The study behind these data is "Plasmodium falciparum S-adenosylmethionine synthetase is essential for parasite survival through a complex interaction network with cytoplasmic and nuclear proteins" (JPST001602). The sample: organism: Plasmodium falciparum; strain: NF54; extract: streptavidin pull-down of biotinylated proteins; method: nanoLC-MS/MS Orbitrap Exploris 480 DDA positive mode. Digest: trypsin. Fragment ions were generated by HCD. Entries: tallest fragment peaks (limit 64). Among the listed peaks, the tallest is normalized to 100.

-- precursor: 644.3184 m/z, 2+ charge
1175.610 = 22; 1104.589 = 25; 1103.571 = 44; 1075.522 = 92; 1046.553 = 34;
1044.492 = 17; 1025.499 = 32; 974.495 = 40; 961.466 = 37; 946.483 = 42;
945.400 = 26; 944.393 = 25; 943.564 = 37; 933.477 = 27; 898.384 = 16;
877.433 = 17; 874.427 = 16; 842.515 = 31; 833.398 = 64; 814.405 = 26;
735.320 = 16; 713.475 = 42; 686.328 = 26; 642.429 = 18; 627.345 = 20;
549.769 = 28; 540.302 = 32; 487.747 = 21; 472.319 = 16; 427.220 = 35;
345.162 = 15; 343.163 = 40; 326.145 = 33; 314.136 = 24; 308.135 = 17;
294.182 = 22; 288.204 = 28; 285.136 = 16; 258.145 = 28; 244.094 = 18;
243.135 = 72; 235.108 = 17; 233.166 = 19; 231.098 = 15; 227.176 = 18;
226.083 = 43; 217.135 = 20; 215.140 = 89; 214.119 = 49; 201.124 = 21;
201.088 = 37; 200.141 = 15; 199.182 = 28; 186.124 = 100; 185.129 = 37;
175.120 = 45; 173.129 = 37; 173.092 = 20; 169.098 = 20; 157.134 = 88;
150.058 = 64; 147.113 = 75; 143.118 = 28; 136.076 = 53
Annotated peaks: 150.058 (y1), 974.495 (y10), 314.136 (b3), 427.220 (b4), 540.302 (b5), 1025.499 (b11)
Best hit: SPELIGAGDQGIM
Confidence: 70%